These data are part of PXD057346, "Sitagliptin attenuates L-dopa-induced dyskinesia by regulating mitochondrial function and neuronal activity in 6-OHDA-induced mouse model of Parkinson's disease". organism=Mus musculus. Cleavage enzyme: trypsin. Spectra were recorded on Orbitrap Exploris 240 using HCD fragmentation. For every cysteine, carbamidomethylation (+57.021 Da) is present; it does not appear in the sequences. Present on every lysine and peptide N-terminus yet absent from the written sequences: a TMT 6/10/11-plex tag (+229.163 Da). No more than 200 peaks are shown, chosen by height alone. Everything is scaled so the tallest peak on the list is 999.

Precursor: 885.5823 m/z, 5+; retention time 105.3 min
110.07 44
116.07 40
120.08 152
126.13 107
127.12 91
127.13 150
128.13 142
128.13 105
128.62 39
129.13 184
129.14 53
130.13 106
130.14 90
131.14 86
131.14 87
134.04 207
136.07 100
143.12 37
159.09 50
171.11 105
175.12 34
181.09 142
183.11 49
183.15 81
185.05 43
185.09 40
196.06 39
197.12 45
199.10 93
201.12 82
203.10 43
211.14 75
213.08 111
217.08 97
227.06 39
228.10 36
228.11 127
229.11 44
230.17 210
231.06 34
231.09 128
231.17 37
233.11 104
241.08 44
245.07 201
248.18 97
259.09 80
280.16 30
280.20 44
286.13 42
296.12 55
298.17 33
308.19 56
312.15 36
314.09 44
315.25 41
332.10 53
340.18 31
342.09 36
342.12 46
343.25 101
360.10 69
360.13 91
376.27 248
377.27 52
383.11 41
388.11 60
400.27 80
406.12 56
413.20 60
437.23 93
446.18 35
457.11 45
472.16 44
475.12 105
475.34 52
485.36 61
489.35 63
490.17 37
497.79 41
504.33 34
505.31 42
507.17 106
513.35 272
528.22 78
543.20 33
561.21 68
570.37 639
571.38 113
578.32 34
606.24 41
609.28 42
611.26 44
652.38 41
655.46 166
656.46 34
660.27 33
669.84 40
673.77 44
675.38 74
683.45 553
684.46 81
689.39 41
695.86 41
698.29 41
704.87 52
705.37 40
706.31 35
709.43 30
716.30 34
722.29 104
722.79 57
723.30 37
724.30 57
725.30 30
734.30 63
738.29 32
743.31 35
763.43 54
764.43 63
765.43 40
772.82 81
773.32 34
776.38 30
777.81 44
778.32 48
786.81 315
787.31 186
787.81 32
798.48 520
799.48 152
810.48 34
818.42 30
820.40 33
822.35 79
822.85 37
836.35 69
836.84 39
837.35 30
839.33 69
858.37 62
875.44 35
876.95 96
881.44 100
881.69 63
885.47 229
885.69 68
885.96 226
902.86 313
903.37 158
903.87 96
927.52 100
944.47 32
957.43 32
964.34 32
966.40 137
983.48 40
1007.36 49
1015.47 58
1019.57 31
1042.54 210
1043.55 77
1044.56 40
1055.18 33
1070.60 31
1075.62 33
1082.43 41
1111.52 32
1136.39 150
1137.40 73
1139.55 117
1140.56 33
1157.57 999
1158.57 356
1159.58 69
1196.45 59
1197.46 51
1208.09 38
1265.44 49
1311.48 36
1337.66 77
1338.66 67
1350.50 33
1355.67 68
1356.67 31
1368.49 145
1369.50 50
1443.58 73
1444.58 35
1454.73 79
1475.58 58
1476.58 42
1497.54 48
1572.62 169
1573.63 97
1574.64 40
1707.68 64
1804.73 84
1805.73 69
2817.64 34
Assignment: LGLGIDEDDPTVDDTSAAVTEEM(ox)PPLEGDDDTSRMEEVD
Probability: 99%
Mods: oxidation on M23; Elemental formula: C178[13C]4H288N43[15N]O79S2; Precursor mass error: -15.0 ppm; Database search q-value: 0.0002; Protein match: Heat shock protein HSP 90-alpha (Hsp90aa1, P07901); Position in protein: 695-733; Species: Mus musculus; Precursor neutral mass: 4422.875 Da
Peak labels: 134.04 is y1; 233.11 is y2; 966.40 is y8; 1196.45 is y10; 1311.48 is y11; 1368.49 is y12; 1497.54 is y13; 1707.68 is y15; 1804.73 is y16; 902.86 is y16^2; 343.25 is b1; 400.27 is b2; 513.35 is b3; 570.37 is b4; 683.45 is b5; 798.48 is b6; 927.52 is b7; 1042.54 is b8; 1157.57 is b9; 1355.67 is b11; 1454.73 is b12; 1139.55 is b9-H2O; 1337.66 is b11-H2O; 315.25 is a1; 485.36 is a3; 655.46 is a5; 143.12 is internal-GL-CO; 171.11 is internal-GL; 181.09 is internal-PT-H2O; 183.11 is internal-TV-H2O; 183.15 is internal-PL-CO; 185.09 is internal-DP-CO; 199.10 is internal-PT; 201.12 is internal-TV; 203.10 is internal-TE-CO; 211.14 is internal-PL; 213.08 is internal-DP; 217.08 is internal-DT; 227.06 is internal-DE-H2O; 229.11 is internal-ID; 231.06 is internal-DD; 231.09 is internal-TE; 241.08 is internal-EE-H2O; 245.07 is internal-DE; 259.09 is internal-EE; 280.16 is internal-PTV-H2O; 286.13 is internal-GID; 298.17 is internal-PTV; 308.19 is internal-PPL; 314.09 is internal-DDT-H2O; 332.10 is internal-DDT; 340.18 is internal-PLE; 342.09 is internal-DED-H2O; 342.12 is internal-TEE-H2O; 360.10 is internal-DED; 360.13 is internal-TEE; 388.11 is internal-EEM(ox)-H2O; 406.12 is internal-EEM(ox); 413.20 is internal-DPTV; 437.23 is internal-PPLE; 475.12 is internal-DEDD; 507.17 is internal-TEEM(ox); 528.22 is internal-PTVDD; 609.28 is internal-PPLEGD; 230.17 is intact tag; 126.13 is tag reporter; 127.12 is tag reporter; 127.13 is tag reporter; 128.13 is tag reporter; 128.13 is tag reporter; 129.13 is tag reporter; 129.14 is tag reporter; 130.13 is tag reporter; 130.14 is tag reporter; 131.14 is tag reporter; 131.14 is tag reporter; 231.17 is intact tag 13C; 571.38 is b4 13C; 656.46 is a5 13C; 684.46 is b5 13C; 799.48 is b6 13C; 903.37 is y16^2 13C; 903.87 is y16^2 13C2; 1043.55 is b8 13C; 1044.56 is b8 13C2; 1140.56 is b9-H2O 13C; 1158.57 is b9 13C; 1159.58 is b9 13C2; 1197.46 is y10 13C; 1338.66 is b11-H2O 13C; 1356.67 is b11 13C; 1369.50 is y12 13C; 1805.73 is y16 13C